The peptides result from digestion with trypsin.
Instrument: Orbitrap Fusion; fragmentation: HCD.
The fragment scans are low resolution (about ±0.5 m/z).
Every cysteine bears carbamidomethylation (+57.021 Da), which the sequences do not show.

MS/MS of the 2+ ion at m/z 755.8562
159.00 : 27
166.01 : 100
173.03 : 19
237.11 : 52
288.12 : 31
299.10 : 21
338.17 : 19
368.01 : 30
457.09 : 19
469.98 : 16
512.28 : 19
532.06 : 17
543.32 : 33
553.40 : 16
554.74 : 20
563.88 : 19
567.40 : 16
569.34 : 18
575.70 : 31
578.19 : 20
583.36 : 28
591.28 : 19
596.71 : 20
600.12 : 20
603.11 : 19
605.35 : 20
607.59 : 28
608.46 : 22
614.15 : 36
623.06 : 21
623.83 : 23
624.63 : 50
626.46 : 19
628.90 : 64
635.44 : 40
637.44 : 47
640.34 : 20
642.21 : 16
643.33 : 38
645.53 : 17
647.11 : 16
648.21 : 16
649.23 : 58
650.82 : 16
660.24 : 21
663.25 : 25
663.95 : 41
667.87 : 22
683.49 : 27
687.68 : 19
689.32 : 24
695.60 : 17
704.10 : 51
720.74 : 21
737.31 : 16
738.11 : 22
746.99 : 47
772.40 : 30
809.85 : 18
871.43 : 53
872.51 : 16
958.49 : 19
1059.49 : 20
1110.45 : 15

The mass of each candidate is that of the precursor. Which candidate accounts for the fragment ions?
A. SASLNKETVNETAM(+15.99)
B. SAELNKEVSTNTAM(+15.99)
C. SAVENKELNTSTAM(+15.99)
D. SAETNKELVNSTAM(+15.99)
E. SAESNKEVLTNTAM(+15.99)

Best fit: B
Number of matched b and y ions: 5 for A, 14 for B, 9 for C, 7 for D and 9 for E.

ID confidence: almost certain, 99%
Ion assignments:
  159.00 b2
  166.01 y1
  237.11 y2
  288.12 b3
  338.17 y3
  640.34 y6
  643.33 b6
  746.99 p-H2O^2
  772.40 b7
  871.43 b8
  872.51 b8 iso1
  958.49 b9
  1059.49 b10
  1110.45 y10